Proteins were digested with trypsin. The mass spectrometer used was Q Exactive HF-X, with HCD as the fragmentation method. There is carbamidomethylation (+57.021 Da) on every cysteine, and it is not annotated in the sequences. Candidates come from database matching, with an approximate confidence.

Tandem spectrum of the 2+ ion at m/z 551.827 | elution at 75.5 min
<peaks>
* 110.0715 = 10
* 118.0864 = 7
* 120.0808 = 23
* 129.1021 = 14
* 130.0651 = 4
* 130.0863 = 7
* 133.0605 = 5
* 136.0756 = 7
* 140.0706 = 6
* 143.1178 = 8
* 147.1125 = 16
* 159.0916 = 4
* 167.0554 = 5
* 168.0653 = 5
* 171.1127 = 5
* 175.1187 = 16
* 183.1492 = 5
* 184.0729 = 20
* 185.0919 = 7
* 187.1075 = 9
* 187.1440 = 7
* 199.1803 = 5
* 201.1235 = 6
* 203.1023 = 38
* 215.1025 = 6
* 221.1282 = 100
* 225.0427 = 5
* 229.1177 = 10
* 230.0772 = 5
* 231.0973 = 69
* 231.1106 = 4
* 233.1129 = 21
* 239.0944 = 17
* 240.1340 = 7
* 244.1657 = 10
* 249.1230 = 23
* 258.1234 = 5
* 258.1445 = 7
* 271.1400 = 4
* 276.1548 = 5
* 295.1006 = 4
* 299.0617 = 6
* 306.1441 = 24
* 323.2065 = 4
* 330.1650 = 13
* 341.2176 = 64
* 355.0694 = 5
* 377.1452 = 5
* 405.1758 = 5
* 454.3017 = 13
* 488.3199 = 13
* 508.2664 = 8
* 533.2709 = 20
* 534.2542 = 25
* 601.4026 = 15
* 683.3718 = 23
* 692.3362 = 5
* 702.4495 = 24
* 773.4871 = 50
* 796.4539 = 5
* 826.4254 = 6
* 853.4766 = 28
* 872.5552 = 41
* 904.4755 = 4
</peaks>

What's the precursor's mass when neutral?
Applying (m/z − 1.00728) × 2 yields 1101.639 Da.

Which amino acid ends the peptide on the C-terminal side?
R, arginine.

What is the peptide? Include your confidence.
TEVATLSILR, 99%

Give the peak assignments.
ion	m/z
y1	175.1187
a2	203.1023
b2	231.0973
b3	330.1650
y4	488.3199
y5	601.4026
y6	702.4495
y7	773.4871
y8	872.5552
Another precursor seems to contribute: TFGIGGDLPPK, 2+, precursor 551.30. Ions: y1 147.1125, y2 244.1657, b2 249.1230, b3 306.1441, y3 341.2176, y4 454.3017, b6 533.2709, y7 683.3718, y8 796.4539, y9 853.4766